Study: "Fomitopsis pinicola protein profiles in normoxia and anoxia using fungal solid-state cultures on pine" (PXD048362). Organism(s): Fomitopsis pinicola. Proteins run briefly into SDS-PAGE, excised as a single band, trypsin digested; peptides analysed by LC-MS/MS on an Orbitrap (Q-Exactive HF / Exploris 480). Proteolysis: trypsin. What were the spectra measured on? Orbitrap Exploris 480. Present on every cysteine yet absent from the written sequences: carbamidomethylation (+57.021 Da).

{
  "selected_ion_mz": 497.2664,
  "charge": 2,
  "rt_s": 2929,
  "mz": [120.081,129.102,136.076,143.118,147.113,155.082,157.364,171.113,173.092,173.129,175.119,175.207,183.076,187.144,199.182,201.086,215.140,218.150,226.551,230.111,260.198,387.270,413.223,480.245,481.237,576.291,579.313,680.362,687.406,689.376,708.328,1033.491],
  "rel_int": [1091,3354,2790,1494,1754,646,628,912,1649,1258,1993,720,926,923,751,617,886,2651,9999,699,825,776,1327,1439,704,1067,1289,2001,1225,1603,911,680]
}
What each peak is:
imm. F	120.081
y1-H2O	129.102
y1	147.113
a2	173.092
b2-H2O	183.076
b2	201.086
y2	218.150
y4	480.245
y5	579.313
y6	680.362
Proposed peptide: EALTVFDAK 0.99
PTMs: none | Calculated mass: 992.5179 Da | Intensity explained: 34% | Cleavages seen: 6 of 8 | Protein match: Nucleolar protein 58 (FOMPIDRAFT_1159146, S8FXZ5) | Location: 87-95 | Measured neutral mass: 992.518 Da | Order not shown by the fragments: E1-A2, F6-D7
Probable second peptide in the scan: RQQYLLATQLVR/3 at m/z 496.96, with y1 175.119, y3 387.270, b3 413.223, b4 576.291, b5 689.376